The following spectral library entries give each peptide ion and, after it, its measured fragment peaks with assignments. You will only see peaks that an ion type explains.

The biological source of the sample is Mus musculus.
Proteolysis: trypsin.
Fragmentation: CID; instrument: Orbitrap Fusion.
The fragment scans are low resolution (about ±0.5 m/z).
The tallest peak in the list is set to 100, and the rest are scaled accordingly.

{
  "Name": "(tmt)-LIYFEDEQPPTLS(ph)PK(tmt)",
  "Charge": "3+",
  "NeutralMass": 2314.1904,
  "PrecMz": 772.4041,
  "mz_array": [376.17, 473.33, 474.44, 475.61, 524.98, 619.44, 640.26, 873.06, 895.41, 951.60, 952.56, 1048.55, 1049.65, 1267.66],
  "intensity_array": [3, 12, 4, 8, 100, 2, 10, 2, 4, 5, 2, 8, 6, 27],
  "ion": ["y1+", "y2+", "y2+ M+1", "y7-H3PO4++", "y7++", "b3+", "y3+", "b13-H3PO4++", "b5+", "y6+", "y6+ M+1", "y7+", "y7+ M+1", "b8+"]
}
Chance of being right: 95%